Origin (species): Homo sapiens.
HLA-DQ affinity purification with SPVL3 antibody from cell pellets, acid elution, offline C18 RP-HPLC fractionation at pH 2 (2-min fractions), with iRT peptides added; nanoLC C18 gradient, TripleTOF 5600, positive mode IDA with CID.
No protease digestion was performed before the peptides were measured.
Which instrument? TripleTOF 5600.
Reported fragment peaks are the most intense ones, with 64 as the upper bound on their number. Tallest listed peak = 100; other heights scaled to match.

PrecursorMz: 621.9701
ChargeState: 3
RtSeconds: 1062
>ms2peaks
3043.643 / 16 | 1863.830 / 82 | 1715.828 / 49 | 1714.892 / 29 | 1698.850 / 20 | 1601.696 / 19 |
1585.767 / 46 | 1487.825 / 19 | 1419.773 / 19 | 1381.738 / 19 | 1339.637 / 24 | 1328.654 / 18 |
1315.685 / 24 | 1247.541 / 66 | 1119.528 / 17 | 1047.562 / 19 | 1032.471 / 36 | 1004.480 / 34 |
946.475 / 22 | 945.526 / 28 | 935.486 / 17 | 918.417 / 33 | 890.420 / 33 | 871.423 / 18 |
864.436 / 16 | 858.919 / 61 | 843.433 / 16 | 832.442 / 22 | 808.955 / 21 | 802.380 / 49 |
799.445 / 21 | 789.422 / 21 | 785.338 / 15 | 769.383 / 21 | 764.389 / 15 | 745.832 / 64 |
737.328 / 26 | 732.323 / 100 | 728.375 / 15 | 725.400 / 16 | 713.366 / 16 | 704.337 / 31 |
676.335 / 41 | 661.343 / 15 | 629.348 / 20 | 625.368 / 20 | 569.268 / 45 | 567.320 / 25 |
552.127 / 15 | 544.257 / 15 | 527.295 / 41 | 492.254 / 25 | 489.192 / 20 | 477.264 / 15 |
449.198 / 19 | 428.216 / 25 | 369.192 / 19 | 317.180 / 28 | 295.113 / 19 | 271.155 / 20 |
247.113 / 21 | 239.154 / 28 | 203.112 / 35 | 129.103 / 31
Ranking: {"RPDAEYWNSQKDILE": "low, 50%", "RPDAEYWNSQKDLLE": "low, 50%"}
The sequence fits with Ile and with Leu.
Measured neutral mass: 1862.888 Da
Peak assignments (best match):
b6: 732.323
b10: 1247.541
b12++: 745.832
b14++: 858.919
b13++: 802.380
b13-H2O: 1585.767
b5: 569.268
b8: 1032.471
b7: 918.417
a7: 890.420
y11-NH3++: 704.337
b12-NH3++: 737.328
y8: 946.475
y7: 832.442
b14-H2O: 1698.850
b3: 369.192
b9: 1119.528
y6-NH3: 728.375